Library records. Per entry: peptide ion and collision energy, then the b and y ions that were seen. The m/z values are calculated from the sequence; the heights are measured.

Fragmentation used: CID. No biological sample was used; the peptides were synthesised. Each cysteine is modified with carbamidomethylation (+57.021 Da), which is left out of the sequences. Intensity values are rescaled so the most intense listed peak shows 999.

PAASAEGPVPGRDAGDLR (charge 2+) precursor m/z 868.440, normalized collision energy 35
288.203(440) (y2)
527.246(40) (b6)
531.289(210) (y5)
605.320(130) (y12²⁺)
646.315(30) (y6)
669.842(20) (y13²⁺)
705.360(20) (y14²⁺)
724.842(20) (b16²⁺)
748.876(10) (y15²⁺)
780.389(40) (b9)
781.384(20) (b17²⁺)
784.395(20) (y16²⁺)
802.417(10) (y7)
819.913(20) (y17²⁺)
859.438(330) (y8)
956.491(30) (y9)
1090.564(20) (b12)
1205.591(330) (b13)
1209.633(60) (y12)
1333.650(10) (b15)
1448.676(999) (b16)
1561.760(40) (b17)

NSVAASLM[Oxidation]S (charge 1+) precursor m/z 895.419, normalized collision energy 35
253.085(31) (y2)
301.151(21) (b3)
366.169(219) (y3)
372.188(42) (b4)
443.225(125) (b5)
453.201(323) (y4)
524.238(479) (y5)
530.257(135) (b6)
595.276(749) (y6)
643.341(437) (b7)
694.344(260) (y7)
781.376(83) (y8)
790.376(999) (b8)

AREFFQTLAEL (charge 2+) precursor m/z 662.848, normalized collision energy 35
228.146(20) (b2)
261.145(50) (y2)
332.182(70) (y3)
357.188(20) (b3)
440.719(10) (b7²⁺)
445.266(60) (y4)
497.261(60) (b8²⁺)
504.257(40) (b4)
532.780(170) (b9²⁺)
546.313(90) (y5)
597.301(999) (b10²⁺)
627.330(60) (y10²⁺)
651.325(60) (b5)
674.372(30) (y6)
779.383(130) (b6)
821.440(30) (y7)
880.431(80) (b7)
993.515(310) (b8)
1064.552(340) (b9)
1097.551(30) (y9)
1193.595(40) (b10)

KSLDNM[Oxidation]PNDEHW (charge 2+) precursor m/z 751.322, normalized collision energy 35
342.156(226) (y2)
444.245(451) (b4)
471.199(322) (y3)
472.682(64) (y7²⁺)
558.288(32) (b5)
586.226(64) (y4)
587.217(64) (y9²⁺)
643.759(32) (y10²⁺)
649.278(999) (b11²⁺)
687.275(354) (y11²⁺)
700.269(32) (y5)
705.324(258) (b6)
797.321(741) (y6)
916.419(64) (b8)
944.357(97) (y7)
1031.446(838) (b9)
1058.400(516) (y8)
1160.489(483) (b10)
1173.427(129) (y9)
1286.511(64) (y10)
1297.548(64) (b11)
1373.543(129) (y11)

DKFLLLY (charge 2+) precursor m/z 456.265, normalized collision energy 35
182.081(470) (y1)
244.129(80) (b2)
295.165(270) (y2)
365.729(120) (b6²⁺)
391.198(20) (b3)
408.249(240) (y3)
504.282(290) (b4)
521.333(20) (y4)
617.366(300) (b5)
668.402(240) (y5)
730.450(999) (b6)

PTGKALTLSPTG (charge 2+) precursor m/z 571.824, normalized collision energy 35
177.087(30) (y2)
199.108(90) (b2)
256.129(100) (b3)
274.140(589) (y3)
284.676(40) (b6²⁺)
361.172(420) (y4)
384.224(160) (b4)
435.258(20) (b9²⁺)
455.261(60) (b5)
472.774(20) (y10²⁺)
474.256(90) (y5)
483.785(90) (b10²⁺)
523.298(30) (y11²⁺)
534.308(240) (b11²⁺)
669.393(120) (b7)
688.388(30) (y7)
759.425(20) (y8)
782.477(709) (b8)
869.509(999) (b9)
944.541(140) (y10)
1045.589(50) (y11)

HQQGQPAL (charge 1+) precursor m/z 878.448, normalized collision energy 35
266.125(30) (b2)
300.192(70) (y3)
394.183(50) (b3)
451.205(40) (b4)
579.263(999) (b5)
613.330(130) (y6)
676.316(50) (b6)
741.389(110) (y7)
747.353(360) (b7)

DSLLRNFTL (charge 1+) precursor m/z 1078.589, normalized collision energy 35
585.336(50) (b5)
650.362(10) (y5)
699.378(20) (b6)
763.446(20) (y6)
846.447(20) (b7)
876.530(10) (y7)
947.495(40) (b8)
963.562(999) (y8)

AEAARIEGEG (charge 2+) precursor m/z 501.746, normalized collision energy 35
201.087(250) (b2)
205.082(20) (y2)
262.103(170) (y3)
272.124(80) (b3)
343.161(70) (b4)
371.198(50) (b7²⁺)
391.146(110) (y4)
399.709(80) (b8²⁺)
401.706(130) (y8²⁺)
464.230(999) (b9²⁺)
466.228(120) (y9²⁺)
612.346(240) (b6)
660.331(150) (y6)
731.368(200) (y7)
741.389(659) (b7)
798.410(150) (b8)
802.405(569) (y8)
927.453(10) (b9)

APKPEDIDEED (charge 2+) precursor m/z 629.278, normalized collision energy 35
263.087(140) (y2)
297.192(150) (b3)
392.130(40) (y3)
433.716(180) (b8²⁺)
498.238(190) (b9²⁺)
507.157(190) (y4)
523.287(110) (b5)
545.233(70) (y9²⁺)
562.759(999) (b10²⁺)
593.759(260) (y10²⁺)
620.241(340) (y5)
638.314(100) (b6)
735.268(40) (y6)
751.398(659) (b7)
866.425(470) (b8)
961.363(380) (y8)
995.468(749) (b9)
1089.458(70) (y9)
1124.511(80) (b10)

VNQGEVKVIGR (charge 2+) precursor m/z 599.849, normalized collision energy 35
175.119(30) (y1)
214.119(60) (b2)
232.140(230) (y2)
286.698(10) (y5²⁺)
336.232(30) (y6²⁺)
342.177(80) (b3)
345.224(390) (y3)
399.199(30) (b4)
427.740(20) (b8²⁺)
429.264(100) (y8²⁺)
444.293(559) (y4)
484.282(779) (b9²⁺)
493.293(809) (y9²⁺)
512.793(30) (b10²⁺)
528.241(140) (b5)
550.315(999) (y10²⁺)
572.388(440) (y5)
627.310(90) (b6)
671.456(480) (y6)
755.405(60) (b7)
800.499(140) (y7)
854.473(230) (b8)
857.520(789) (y8)
967.557(200) (b9)
985.579(250) (y9)
1024.579(40) (b10)
1099.622(10) (y10)

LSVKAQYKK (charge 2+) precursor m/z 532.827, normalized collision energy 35
201.123(85) (b2)
275.208(135) (y2)
300.192(34) (b3)
314.195(17) (b6²⁺)
319.187(17) (y5²⁺)
383.235(152) (y6²⁺)
428.287(102) (b4)
432.769(948) (y7²⁺)
438.271(186) (y3)
459.774(203) (b8²⁺)
476.285(745) (y8²⁺)
499.324(220) (b5)
566.330(119) (y4)
627.382(271) (b6)
637.367(999) (y5)
765.462(643) (y6)
790.446(508) (b7)
864.530(220) (y7)
918.541(779) (b8)
951.562(68) (y8)

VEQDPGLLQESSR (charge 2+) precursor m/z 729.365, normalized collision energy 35
229.118(29) (b2)
262.151(29) (y2)
349.183(57) (y3)
357.177(86) (b3)
416.730(14) (y7²⁺)
445.241(29) (y8²⁺)
472.204(314) (b4)
478.226(128) (y4)
493.767(128) (y9²⁺)
551.280(29) (y10²⁺)
569.257(43) (b5)
606.284(471) (y5)
615.310(400) (y11²⁺)
626.278(71) (b6)
679.831(214) (y12²⁺)
719.368(714) (y6)
739.362(100) (b7)
832.452(57) (y7)
852.446(171) (b8)
889.474(86) (y8)
980.505(86) (b9)
986.527(999) (y9)
1101.553(228) (y10)
1109.547(43) (b10)
1196.579(29) (b11)
1229.612(86) (y11)
1283.611(43) (b12)